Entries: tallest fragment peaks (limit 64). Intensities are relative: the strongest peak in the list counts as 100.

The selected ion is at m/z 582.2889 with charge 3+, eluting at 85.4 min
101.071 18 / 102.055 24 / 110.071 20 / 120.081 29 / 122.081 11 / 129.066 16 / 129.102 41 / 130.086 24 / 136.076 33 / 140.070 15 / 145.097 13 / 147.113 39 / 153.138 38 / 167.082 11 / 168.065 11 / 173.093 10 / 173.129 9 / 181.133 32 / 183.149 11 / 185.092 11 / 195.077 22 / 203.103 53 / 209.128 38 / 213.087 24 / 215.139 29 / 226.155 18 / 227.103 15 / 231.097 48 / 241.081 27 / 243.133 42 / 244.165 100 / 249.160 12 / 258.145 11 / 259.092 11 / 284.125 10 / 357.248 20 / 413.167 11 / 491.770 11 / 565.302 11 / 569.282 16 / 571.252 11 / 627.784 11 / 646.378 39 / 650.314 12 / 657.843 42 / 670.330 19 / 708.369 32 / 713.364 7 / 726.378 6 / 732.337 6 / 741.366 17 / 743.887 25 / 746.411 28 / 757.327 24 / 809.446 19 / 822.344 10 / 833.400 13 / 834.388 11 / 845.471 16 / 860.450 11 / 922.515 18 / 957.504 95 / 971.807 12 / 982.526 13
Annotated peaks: 147.113 -> y1, 244.165 -> y2, 357.248 -> y3, 746.411 -> y6, 845.471 -> y7, 982.526 -> y8, 491.770 -> y8²⁺, 565.302 -> y9²⁺, 657.843 -> y11²⁺, 708.369 -> y12²⁺, 743.887 -> y13²⁺, 259.092 -> b2, 129.102 -> y1-H2O, 130.086 -> y1-NH3, 226.155 -> y2-H2O, 241.081 -> b2-H2O, 413.167 -> b4-H2O, 102.055 -> a1, 231.097 -> a2, 101.071 -> Q immonium, 110.071 -> H immonium, 120.081 -> F immonium, 136.076 -> Y immonium
Candidate: EEATGQFHVYPELPK, probability 99%
Formula: C80H117N19O25
Matched intensity: 44%
Measured neutral mass: 1743.845 Da
Stretches of unproven order: G5-Q6, Y10-E12

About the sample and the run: Taxon: Homo sapiens. Experimental condition: method: Q Exactive, LC-MS/MS. The method of fragmentation was HCD.